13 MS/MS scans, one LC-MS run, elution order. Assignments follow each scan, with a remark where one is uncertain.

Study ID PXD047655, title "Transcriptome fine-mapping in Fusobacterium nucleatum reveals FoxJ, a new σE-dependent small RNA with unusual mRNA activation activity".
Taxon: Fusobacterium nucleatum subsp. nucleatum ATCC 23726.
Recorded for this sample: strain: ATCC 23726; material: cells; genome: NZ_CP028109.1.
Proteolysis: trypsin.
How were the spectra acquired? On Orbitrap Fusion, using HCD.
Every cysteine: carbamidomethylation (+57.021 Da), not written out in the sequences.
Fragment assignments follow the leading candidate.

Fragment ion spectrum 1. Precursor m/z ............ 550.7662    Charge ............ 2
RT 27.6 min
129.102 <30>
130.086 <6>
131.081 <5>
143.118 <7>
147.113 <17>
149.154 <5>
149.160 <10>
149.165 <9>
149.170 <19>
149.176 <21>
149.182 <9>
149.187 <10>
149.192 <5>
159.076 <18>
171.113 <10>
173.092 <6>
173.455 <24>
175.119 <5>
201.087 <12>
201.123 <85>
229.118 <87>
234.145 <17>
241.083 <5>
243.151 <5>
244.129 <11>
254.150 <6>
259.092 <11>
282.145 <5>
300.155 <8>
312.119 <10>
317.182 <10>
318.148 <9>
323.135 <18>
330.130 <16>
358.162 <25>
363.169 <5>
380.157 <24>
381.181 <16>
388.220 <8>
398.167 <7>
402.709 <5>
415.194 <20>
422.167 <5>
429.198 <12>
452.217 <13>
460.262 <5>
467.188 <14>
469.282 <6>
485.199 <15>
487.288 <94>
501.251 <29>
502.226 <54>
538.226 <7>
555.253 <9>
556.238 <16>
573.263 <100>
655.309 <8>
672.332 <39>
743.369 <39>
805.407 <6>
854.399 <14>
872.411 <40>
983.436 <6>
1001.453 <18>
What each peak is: y6 = 573.263, b2 = 229.118, a2 = 201.123, y5 = 502.226, y9 = 872.411, y7 = 672.332, y1-H2O = 129.102, b3 = 358.162, y4 = 415.194, AS internal = 159.076, y10 = 1001.453, y1 = 147.113, EEA internal = 330.130, y6-NH3 = 556.238, y5-NH3 = 485.199, y9-H2O = 854.399, b4 = 429.198, EA internal = 201.087, EE internal = 259.092, y2 = 244.129, AV internal = 171.113, EEA-H2O internal = 312.119, y6-H2O = 555.253, y7-NH3 = 655.309, EAV internal = 300.155, AV-CO internal = 143.118, y4-NH3 = 398.167, EA-CO internal = 173.092, y1-NH3 = 130.086, y10-H2O = 983.436, EAV-H2O internal = 282.145, AS-CO internal = 131.081, EE-H2O internal = 241.083
Top candidate: VEEAVASGNN[Ammonia-loss]K (prob. 40%); alternatively VEEAVASGN[Ammonia-loss]NK (prob. 30%)
Too few site-determining ions to place the modification firmly.
Measured neutral mass: 1099.518 Da

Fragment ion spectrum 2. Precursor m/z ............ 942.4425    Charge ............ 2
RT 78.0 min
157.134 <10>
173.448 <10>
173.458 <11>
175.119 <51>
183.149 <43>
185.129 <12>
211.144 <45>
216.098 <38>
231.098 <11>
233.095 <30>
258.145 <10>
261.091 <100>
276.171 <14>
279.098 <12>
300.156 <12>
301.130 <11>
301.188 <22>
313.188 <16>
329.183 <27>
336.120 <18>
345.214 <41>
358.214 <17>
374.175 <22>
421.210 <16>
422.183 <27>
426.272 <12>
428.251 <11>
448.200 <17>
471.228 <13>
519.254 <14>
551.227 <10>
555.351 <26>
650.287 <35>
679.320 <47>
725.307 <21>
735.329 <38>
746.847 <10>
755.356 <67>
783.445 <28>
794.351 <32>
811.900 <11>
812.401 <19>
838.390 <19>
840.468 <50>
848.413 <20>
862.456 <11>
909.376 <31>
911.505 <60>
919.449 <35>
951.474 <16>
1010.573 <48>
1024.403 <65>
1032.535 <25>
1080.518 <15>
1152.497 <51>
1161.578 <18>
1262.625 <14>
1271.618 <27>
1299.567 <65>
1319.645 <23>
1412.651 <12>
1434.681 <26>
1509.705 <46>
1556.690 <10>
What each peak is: b2 = 261.091, y12²⁺ = 755.356, y8 = 1024.403, y10 = 1299.567, y1 = 175.119, y9 = 1152.497, y5 = 679.320, y12 = 1509.705, LP internal = 211.144, LP-CO internal = 183.149, y10²⁺ = 650.287, y6 = 794.351, y7 = 909.376, a2 = 233.095, y3 = 422.183, b3 = 374.175, y13²⁺ M+1 = 812.401, PIF internal = 358.214, FK internal = 276.171, b4 = 471.228, y11 = 1412.651, y13²⁺ = 811.900, y12-NH3²⁺ = 746.847, KE internal = 258.145, y4 = 551.227
Top candidate: MELPIFKDDDKESCR via the M+1 peak (prob. 99%)
Chemical formula: C79H127N21O28S2
Backbone bonds with an ion: 12 of 14
Measured neutral mass: 1882.870 Da (M+1 peak)
Residues the ladder does not order: M1-E2, S13-C14

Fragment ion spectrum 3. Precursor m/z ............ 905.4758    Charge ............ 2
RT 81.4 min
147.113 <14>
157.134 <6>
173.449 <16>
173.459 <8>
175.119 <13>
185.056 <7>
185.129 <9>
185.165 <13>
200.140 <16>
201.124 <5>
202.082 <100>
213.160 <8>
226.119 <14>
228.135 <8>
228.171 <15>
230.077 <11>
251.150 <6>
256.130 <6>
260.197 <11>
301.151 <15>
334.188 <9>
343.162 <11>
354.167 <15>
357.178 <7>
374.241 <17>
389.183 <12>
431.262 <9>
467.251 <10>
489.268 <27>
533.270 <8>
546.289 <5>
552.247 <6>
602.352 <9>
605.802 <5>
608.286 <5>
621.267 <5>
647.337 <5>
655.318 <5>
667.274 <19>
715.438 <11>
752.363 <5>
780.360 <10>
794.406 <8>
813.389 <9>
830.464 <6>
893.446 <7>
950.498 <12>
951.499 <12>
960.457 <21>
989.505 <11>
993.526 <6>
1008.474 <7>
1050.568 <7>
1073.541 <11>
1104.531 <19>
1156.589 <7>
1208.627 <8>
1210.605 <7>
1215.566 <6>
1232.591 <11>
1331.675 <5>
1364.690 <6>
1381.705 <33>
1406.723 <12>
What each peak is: b2 = 202.082, y11 = 1381.705, y4 = 489.268, PQYYD internal = 667.274, y3 = 374.241, b3 = 301.151, y1 = 147.113, PQY internal = 389.183, LN[Deamidated]N internal = 343.162, y2 = 260.197, y6 = 715.438, PQYYDL internal = 780.360, y5 = 602.352, y9 = 1156.589, b2-NH3 = 185.056, y7 = 830.464, y8 = 993.526, PQYY internal = 552.247
Top candidate: SNVKPQYYDLLN[Deamidated]NIK (prob. 98%)
Chemical formula: C82H128N20O26
Precursor error: +3.4 ppm
Backbone bonds with an ion: 12 of 14
Measured neutral mass: 1808.937 Da
Residues the ladder does not order: S1-N2, P5-Q6

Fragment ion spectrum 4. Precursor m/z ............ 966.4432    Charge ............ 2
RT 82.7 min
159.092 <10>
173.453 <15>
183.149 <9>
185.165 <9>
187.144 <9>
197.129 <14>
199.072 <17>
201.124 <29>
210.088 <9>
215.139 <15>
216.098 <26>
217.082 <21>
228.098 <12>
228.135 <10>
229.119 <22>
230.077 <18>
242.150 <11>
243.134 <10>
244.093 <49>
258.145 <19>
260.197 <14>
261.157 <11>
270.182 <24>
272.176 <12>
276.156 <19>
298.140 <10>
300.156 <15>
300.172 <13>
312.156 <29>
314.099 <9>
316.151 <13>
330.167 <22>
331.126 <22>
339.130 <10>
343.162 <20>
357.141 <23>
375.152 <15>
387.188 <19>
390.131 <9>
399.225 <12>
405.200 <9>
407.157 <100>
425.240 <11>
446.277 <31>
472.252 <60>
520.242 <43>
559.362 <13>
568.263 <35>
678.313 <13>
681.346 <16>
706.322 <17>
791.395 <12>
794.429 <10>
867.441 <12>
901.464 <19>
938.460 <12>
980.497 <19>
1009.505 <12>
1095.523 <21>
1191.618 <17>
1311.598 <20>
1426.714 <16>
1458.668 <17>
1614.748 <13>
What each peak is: y4 = 568.263, b4-H2O = 357.141, y9 = 1095.523, y11 = 1311.598, y2-H2O = 258.145, y2 = 276.156, y3-H2O = 387.188, y8 = 980.497, y12 = 1458.668, y5 = 681.346, GEL internal = 300.156, b4 = 375.152, SEV internal = 316.151, b3-H2O = 228.098, SEV-H2O internal = 298.140, y6 = 794.429, y3 = 405.200
Top candidate: ASSEVFSEN[Deamidated]GELLYEEK (prob. 99%)
Chemical formula: C84H126N18O34
Precursor error: +1.8 ppm
Backbone bonds with an ion: 10 of 16
Measured neutral mass: 1930.872 Da
Residues the ladder does not order: A1-E4, S7-E8, G10-E11, E16-K17

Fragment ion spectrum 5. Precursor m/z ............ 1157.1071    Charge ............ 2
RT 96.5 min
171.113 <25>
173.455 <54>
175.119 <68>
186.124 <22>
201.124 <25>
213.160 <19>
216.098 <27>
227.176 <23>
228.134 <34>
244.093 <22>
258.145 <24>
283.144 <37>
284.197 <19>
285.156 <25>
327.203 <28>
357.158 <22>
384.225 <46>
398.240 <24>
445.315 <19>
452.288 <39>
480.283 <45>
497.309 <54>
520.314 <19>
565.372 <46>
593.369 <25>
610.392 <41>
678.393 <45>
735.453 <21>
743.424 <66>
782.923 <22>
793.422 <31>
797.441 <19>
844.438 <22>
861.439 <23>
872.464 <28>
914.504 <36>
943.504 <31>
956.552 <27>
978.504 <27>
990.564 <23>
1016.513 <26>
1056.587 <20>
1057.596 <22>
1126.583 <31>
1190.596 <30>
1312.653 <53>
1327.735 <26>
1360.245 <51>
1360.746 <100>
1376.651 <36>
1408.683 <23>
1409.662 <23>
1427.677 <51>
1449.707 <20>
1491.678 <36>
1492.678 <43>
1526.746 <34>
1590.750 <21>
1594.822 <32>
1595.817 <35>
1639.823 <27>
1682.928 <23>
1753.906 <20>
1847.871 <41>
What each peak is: b5 = 497.309, y12-CH4SO = 1312.653, y13-CH4SO = 1427.677, b5-NH3 = 480.283, y13 M+1 = 1492.678, b6 = 610.392, y13 = 1491.678, y8-CH4SO = 914.504, y12 = 1376.651, y14-CH4SO = 1526.746, y10-CH4SO = 1126.583, y8 = 978.504, y15-CH4SO = 1639.823, b2 = 171.113, b6-NH3 = 593.369, b4 = 398.240, y14 = 1590.750, b3 = 284.197
Top candidate: LGLNVLLVN[Deamidated]GEPDQM[Oxidation]TEIGRK (prob. 99%)
Chemical formula: C99H169N27O34S
Precursor error: -2.1 ppm
Backbone bonds with an ion: 9 of 20
Measured neutral mass: 2312.200 Da
Residues the ladder does not order: L1-G2, G10-D13, Q14-K21

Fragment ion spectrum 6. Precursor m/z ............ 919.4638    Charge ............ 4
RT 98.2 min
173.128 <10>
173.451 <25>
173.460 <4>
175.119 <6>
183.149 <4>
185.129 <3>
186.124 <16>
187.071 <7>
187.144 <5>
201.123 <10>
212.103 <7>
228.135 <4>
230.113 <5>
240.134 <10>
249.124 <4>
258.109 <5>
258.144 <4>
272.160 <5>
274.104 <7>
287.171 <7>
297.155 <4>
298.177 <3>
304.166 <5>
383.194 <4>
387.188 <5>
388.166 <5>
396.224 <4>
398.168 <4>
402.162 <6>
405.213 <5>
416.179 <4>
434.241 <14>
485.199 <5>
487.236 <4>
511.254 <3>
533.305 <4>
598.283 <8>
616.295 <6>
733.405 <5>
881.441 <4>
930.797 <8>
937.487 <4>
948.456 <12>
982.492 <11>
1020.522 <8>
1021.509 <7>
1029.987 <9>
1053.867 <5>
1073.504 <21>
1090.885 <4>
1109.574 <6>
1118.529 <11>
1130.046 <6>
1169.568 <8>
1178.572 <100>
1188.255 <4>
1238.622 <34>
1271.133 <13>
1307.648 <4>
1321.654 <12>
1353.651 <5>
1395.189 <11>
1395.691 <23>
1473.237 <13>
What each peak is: y23²⁺ = 1178.572, y12 = 1238.622, y27²⁺ M+1 = 1395.691, y21²⁺ = 1073.504, GK internal = 186.124, FTGK internal = 434.241, y29²⁺ = 1473.237, y25²⁺ = 1271.133, y26²⁺ = 1321.654, y19²⁺ = 948.456, y29³⁺ = 982.492, y27²⁺ = 1395.189, a2 = 173.128, b2 = 201.123, b3-H2O = 240.134, y20²⁺ = 1029.987, y10-H2O = 1020.522, y23-H2O²⁺ = 1169.568, b6-H2O = 598.283, TGK internal = 287.171, y10-NH3 = 1021.509, GE internal = 187.071, SGE internal = 274.104, QT-H2O internal = 212.103, y22²⁺ = 1130.046, y1 = 175.119, b6 = 616.295, y11 = 1109.574, SGEQ internal = 402.162, y13 = 1353.651, b4 = 387.188, y31³⁺ = 1053.867, TIG internal = 272.160, GVFT internal = 405.213, QT internal = 230.113, GVF internal = 304.166, y7 = 733.405, EQ internal = 258.109, GEQT internal = 416.179, b3 = 258.144, GVA internal = 228.135, y9 = 937.487, FT internal = 249.124, y26³⁺ = 881.441, PLS internal = 298.177
Top candidate: LSGEQTIGVFTGKPLSYGGSQGRN[Deamidated]EATGFGVAVTMR via the M+1 peak (prob. 85%); alternatively LSGEQTIGVFTGKPLSYGGSQ[Deamidated]GRNEATGFGVAVTMR via the M+1 peak (prob. 5%)
Chemical formula: C159H253N45O53S
Backbone bonds with an ion: 20 of 35
Measured neutral mass: 3673.826 Da (M+1 peak)
Residues the ladder does not order: L1-S2, G8-V9, G12-K13, G18-R23, A26-T27, G28-F29, G30-M35

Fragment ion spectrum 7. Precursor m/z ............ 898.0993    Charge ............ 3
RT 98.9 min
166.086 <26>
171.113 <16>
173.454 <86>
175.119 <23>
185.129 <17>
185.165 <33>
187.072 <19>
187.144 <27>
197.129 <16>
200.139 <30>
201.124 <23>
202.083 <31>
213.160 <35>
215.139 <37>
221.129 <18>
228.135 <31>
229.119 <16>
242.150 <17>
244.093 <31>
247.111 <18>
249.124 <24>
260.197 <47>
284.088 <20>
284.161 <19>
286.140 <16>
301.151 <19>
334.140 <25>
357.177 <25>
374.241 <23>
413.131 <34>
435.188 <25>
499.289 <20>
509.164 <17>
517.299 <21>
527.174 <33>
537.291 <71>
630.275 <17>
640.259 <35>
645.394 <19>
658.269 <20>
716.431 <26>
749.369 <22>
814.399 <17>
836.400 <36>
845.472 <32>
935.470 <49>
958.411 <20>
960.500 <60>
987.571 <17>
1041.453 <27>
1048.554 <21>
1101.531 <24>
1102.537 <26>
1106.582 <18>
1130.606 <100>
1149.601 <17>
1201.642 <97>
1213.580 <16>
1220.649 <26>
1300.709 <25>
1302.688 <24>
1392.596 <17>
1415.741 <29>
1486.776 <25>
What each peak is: y10 = 1130.606, y11 = 1201.642, y9²⁺ = 537.291, y8 = 960.500, y2 = 260.197, b6-H2O = 640.259, b4-H2O = 413.131, b5-H2O = 527.174, y7 = 845.472, NI internal = 228.135, SN internal = 202.083, EN internal = 244.093, AK internal = 200.139, y13 = 1415.741, b10-H2O = 1041.453, y6 = 716.431, ENI internal = 357.177, FAD internal = 334.140, y12 = 1300.709, TFAD internal = 435.188, y14 = 1486.776, TF internal = 249.124, IS internal = 201.124, y4 = 517.299, b9 = 958.411, y4-H2O = 499.289, b6 = 658.269, b3-H2O = 284.088, GE internal = 187.072, SNV internal = 301.151, y5 = 645.394, TF-CO internal = 221.129, b13 = 1392.596, a6 = 630.275, AGI internal = 242.150, VA internal = 171.113, ID internal = 229.119, ADV internal = 286.140
Top candidate: EN[Deamidated]GENISNVTFADVAGIDEAKQELK (prob. 95%)
Chemical formula: C114H182N30O45
Precursor error: -4.3 ppm
Backbone bonds with an ion: 14 of 24
Measured neutral mass: 2691.276 Da
Residues the ladder does not order: E1-I6, S7-V9, T10-F11, Q22-E23, L24-K25

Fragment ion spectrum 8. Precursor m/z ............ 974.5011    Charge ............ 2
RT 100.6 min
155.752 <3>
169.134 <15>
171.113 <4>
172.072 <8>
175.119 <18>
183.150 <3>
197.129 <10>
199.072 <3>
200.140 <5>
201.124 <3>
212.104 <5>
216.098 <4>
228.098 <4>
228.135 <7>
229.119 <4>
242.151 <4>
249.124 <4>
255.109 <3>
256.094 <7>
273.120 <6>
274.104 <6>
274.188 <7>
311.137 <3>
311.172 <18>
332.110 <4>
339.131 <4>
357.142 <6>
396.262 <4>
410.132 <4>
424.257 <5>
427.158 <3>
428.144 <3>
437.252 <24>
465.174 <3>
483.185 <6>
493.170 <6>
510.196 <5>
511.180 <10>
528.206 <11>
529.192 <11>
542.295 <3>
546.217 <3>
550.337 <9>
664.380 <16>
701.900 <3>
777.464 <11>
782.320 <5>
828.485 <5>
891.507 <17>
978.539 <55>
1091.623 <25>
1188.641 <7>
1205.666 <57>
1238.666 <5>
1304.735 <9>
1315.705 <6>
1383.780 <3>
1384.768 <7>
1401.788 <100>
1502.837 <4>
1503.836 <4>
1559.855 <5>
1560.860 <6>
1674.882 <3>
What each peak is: y12 = 1401.788, y10 = 1205.666, y8 = 978.539, y9 = 1091.623, y3 = 437.252, PVN internal = 311.172, y1 = 175.119, y7 = 891.507, y5 = 664.380, PV-CO internal = 169.134, b6-H2O = 528.206, y6 = 777.464, b6-NH3 = 529.192, PV internal = 197.129, y11 = 1304.735, y4 = 550.337, b2 = 172.072, y12-NH3 = 1384.768, y2 = 274.188, y10-NH3 = 1188.641, b3-NH3 = 256.094, NL internal = 228.135, b3 = 273.120, TN[Deamidated]G internal = 274.104, y14 M+1 = 1560.860, PVNL internal = 424.257, NL-CO internal = 200.140, y14 = 1559.855, NT internal = 216.098, y13 M+1 = 1503.836, y13 = 1502.837, LS internal = 201.124, b6 = 546.217, b5-NH3 = 428.144, b3-H2O = 255.109, b5-H2O = 427.158, y15 = 1674.882, y12-H2O = 1383.780
Top candidate: GNTN[Deamidated]GTPVNLSNLNIYVR via the M+1 peak (prob. 90%)
Chemical formula: C83H135N25O29
Backbone bonds with an ion: 16 of 17
Measured neutral mass: 1946.988 Da (M+1 peak)
Residues the ladder does not order: G1-N2

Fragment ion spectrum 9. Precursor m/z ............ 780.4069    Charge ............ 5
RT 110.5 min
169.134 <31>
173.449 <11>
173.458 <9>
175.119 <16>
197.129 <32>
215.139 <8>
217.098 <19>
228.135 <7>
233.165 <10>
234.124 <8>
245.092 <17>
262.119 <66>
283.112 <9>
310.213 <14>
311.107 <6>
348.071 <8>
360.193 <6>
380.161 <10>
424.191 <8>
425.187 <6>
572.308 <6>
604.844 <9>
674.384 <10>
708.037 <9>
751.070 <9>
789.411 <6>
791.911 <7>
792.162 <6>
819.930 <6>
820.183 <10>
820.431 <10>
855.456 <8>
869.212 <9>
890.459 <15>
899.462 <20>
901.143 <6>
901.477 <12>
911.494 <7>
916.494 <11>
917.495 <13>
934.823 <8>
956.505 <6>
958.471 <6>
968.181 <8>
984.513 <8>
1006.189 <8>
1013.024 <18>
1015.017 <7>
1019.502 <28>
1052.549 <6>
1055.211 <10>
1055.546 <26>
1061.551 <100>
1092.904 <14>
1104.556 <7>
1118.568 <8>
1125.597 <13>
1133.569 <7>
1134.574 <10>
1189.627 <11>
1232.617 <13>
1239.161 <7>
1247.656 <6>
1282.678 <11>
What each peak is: y20²⁺ = 1061.551, b2 = 262.119, PV internal = 197.129, PV-CO internal = 169.134, y29³⁺ M+1 = 1055.546, y16²⁺ = 899.462, y19²⁺ = 1013.024, b2-NH3 = 245.092, y1 = 175.119, y16-H2O²⁺ = 890.459, PVI internal = 310.213, y30³⁺ = 1092.904, y21²⁺ = 1125.597, y25³⁺ M+1 = 901.477, y24²⁺ = 1282.678, y22²⁺ = 1189.627, y29³⁺ = 1055.211, y14²⁺ = 820.431, y20³⁺ = 708.037, y9²⁺ = 604.844, a2 = 234.124, y24³⁺ = 855.456, y18²⁺ = 984.513, y26³⁺ = 934.823, y28³⁺ = 1006.189, y23²⁺ = 1239.161, VQ internal = 228.135, y20-H2O²⁺ = 1052.549, y25³⁺ = 901.143, PVIFD internal = 572.308, YPV internal = 360.193, b3 = 425.187
Top candidate: FNYPVIFDVTHSVQKPGGLGTATSGDREYVYPLLR via the M+1 peak (prob. 99%)
Chemical formula: C179H270N46O52
Backbone bonds with an ion: 18 of 34
Measured neutral mass: 3896.998 Da (M+1 peak)
Residues the ladder does not order: F1-N2, P4-V5, D8-V9, G18-L19, G20-T21, A22-D26, R27-L34

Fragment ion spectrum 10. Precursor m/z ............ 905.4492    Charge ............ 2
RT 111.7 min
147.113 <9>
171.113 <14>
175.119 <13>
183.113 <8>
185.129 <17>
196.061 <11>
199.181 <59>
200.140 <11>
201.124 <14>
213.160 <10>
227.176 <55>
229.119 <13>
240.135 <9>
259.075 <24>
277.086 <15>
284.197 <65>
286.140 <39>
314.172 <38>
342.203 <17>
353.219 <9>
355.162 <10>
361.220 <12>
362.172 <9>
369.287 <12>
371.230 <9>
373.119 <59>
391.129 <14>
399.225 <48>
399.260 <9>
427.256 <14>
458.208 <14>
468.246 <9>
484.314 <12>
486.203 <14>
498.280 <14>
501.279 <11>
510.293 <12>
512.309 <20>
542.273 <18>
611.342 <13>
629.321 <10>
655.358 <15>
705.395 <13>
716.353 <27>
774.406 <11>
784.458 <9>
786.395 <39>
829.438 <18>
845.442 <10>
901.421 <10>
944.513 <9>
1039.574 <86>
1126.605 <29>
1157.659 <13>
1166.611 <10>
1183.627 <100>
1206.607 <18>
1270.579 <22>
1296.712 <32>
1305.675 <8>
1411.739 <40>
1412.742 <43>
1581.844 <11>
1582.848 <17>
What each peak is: b3-H2O = 373.119, b2-H2O = 259.075, y10 = 1206.607, b2 = 277.086, b3 = 391.129, b4-H2O = 486.203, y5 = 611.342, y4 = 510.293, y6 = 774.406, y7 = 845.442, y1 = 147.113, y8 = 944.513, y11 = 1305.675
Top candidate: EM[Oxidation]NLVFDVAYTSYLK via the M+1 peak (prob. 99%)
Chemical formula: C83H125N17O26S
Backbone bonds with an ion: 10 of 14
Measured neutral mass: 1808.884 Da (M+1 peak)
Residues the ladder does not order: E1-M2, F6-D7, S12-L14

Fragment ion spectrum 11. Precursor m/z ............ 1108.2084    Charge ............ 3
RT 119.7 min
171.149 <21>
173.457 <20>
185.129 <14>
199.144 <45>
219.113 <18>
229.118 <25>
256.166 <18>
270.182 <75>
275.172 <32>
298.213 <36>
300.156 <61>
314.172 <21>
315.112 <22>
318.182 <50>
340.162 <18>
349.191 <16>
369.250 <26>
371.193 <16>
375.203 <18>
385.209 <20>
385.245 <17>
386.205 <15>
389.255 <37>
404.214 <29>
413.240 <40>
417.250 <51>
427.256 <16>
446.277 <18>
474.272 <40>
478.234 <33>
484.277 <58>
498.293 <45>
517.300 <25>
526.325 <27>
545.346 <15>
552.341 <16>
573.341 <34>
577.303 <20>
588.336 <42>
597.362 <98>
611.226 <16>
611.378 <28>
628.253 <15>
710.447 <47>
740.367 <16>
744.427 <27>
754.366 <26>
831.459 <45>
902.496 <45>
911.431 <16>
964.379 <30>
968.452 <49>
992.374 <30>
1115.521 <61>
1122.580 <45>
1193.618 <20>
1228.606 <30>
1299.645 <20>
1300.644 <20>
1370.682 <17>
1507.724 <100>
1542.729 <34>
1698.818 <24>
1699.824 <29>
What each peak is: y16 = 1507.724, b6 = 597.362, b3 = 300.156, b7 = 710.447, y12 = 1122.580, y10 = 902.496, y9 = 831.459, y6 = 588.336, b4 = 413.240, AIL internal = 298.213, y3 = 275.172, y4 = 404.214, b5 = 526.325, y8 = 744.427, AILA internal = 369.250, y16²⁺ = 754.366, y5 = 517.300, b2 = 229.118, PGC internal = 315.112, EAI internal = 314.172, y13 = 1193.618, PGAN internal = 340.162, a4 = 385.245, EAIL internal = 427.256, ALEG internal = 371.193, y4-H2O = 386.205
Top candidate: VEAILAILPGANCGACGFPGCAGYASGVALEGAK via the M+1 peak (prob. 85%)
Chemical formula: C144H229N39O45S3
Backbone bonds with an ion: 16 of 33
Measured neutral mass: 3321.603 Da (M+1 peak)
Residues the ladder does not order: V1-E2, L8-F18, P19-C21, G23-Y24, G27-V28, G32-K34

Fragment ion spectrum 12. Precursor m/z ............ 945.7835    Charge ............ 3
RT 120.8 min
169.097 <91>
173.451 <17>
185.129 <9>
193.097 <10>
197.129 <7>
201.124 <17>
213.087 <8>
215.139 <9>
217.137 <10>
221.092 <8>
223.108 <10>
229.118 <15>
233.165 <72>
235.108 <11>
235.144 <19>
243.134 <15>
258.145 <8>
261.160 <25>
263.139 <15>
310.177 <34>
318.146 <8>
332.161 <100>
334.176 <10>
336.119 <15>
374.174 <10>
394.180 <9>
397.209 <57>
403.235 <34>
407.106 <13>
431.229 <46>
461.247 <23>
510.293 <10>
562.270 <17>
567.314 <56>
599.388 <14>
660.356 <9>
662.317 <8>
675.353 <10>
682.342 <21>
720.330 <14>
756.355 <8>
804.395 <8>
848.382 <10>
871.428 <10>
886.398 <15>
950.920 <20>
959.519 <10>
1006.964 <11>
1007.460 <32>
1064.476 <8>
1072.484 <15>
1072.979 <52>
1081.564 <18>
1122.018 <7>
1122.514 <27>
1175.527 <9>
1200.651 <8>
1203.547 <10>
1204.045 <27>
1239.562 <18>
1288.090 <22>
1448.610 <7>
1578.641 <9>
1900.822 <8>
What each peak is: PAY internal = 332.161, PA internal = 169.097, a2 = 233.165, y3 = 397.209, y5 = 567.314, y18²⁺ = 1072.979, PAYV internal = 431.229, y2 = 310.177, y17²⁺ = 1007.460, y20²⁺ = 1204.045, y19²⁺ = 1122.514, b2 = 261.160, y22²⁺ = 1288.090, y6 = 682.342, y16²⁺ = 950.920, YV-CO internal = 235.144, y21²⁺ = 1239.562, PAYVM internal = 562.270, IS internal = 201.124, y15²⁺ = 886.398, YV internal = 263.139, LE internal = 243.134, AY internal = 235.108, PAYVML internal = 675.353, y4 = 510.293, MLE internal = 374.174, AYV internal = 334.176, LE-CO internal = 215.139, YVM internal = 394.180, y16 = 1900.822, y13²⁺ = 756.355, GIS internal = 258.145
Top candidate: LFPAYVMLEMEATREENEN[Deamidated]GISYK (prob. 99%)
Chemical formula: C125H191N29O42S2
Precursor error: +5.1 ppm
Backbone bonds with an ion: 14 of 23
Measured neutral mass: 2834.329 Da
Residues the ladder does not order: L1-F2, M10-E11, A12-E18, Y23-K24

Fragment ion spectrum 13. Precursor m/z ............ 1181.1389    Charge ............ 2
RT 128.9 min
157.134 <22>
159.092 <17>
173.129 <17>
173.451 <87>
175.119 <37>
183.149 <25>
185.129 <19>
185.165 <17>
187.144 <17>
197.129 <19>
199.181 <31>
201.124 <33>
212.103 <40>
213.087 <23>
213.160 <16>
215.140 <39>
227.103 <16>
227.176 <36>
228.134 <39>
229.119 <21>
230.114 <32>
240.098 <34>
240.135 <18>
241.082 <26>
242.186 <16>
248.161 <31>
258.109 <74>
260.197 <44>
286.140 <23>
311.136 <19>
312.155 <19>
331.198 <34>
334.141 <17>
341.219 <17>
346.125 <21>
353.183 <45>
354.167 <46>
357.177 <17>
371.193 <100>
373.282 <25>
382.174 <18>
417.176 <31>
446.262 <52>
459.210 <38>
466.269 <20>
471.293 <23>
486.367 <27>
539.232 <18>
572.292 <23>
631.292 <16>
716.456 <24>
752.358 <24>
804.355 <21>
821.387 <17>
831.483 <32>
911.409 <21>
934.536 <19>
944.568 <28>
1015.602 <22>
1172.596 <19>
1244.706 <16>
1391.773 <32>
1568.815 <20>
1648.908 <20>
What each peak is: b3 = 371.193, b2 = 258.109, b3-NH3 = 354.167, b3-H2O = 353.183, y2 = 260.197, IDTE internal = 459.210, b2-H2O = 240.098, y12 = 1391.773, y7 = 831.483, a2 = 230.114, y8 = 944.568, y4 = 486.367, b2-NH3 = 241.082, y3 = 373.282, b7-NH3 = 752.358, y6 = 716.456, y9 = 1015.602, DTE internal = 346.125, b4-H2O = 466.269, y15 = 1648.908, LLN internal = 341.219, y2-H2O = 242.186, y11 = 1244.706
Top candidate: QELLNNGSLFQTAIDTEIILK via the M+1 peak (prob. 70%); alternatively QELLNN[Deamidated]GSLFQTAIDTEIILK (prob. 20%); alternatively QELLN[Deamidated]NGSLFQTAIDTEIILK (prob. 5%)
The extra dalton could be deamidation or an isotope peak.
Measured neutral mass: 2360.263 Da (M+1 peak)